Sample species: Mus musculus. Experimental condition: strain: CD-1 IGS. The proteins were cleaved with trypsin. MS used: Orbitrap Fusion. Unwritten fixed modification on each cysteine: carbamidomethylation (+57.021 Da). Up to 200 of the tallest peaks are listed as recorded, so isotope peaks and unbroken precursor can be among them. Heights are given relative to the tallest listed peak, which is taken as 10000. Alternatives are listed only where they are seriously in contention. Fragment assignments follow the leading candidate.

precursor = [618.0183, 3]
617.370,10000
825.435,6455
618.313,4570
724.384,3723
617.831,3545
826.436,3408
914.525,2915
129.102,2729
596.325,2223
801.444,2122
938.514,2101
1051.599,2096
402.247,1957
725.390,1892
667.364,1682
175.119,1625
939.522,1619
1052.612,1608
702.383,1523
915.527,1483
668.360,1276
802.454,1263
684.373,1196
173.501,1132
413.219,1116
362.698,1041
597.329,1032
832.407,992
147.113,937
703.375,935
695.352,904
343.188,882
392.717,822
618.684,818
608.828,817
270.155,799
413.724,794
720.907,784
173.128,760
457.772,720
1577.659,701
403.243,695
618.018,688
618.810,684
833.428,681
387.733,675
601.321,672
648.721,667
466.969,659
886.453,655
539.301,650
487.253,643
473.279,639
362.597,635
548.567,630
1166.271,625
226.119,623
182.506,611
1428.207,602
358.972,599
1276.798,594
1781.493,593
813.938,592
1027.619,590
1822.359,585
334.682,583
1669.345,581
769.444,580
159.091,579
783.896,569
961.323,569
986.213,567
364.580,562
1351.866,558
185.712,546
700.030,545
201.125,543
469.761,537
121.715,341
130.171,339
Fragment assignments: 175.119 y1, 402.247 y4, 539.301 y5, 270.155 y5++, 596.325 y6, 667.364 y7, 724.384 y8, 362.698 y8++, 825.435 y9, 413.219 y9++, 938.514 y10, 469.761 y10++, 1051.599 y11, 473.279 b5, 601.321 b6, 702.383 b7, 801.444 b8, 914.525 b9, 457.772 b9++, 1027.619 b10, 684.373 b7-H2O, 392.717 b8-NH3++, 618.018 p+++, 173.128 internal VT-CO, 201.125 internal VT, 413.724 y9++ isotope, 597.329 y6 isotope, 725.390 y8 isotope, 802.454 b8 isotope, 826.436 y9 isotope, 915.527 b9 isotope, 939.522 y10 isotope
Suggested sequence: KSVTGQTVLITGAGHGIGR [99%]
PTMs: none
Molecular formula: C79H138N26O25
Theoretical neutral mass: 1851.0326 Da
Cleavages seen: 12 of 18
Species: Mus musculus
Precursor neutral mass: 1851.033 Da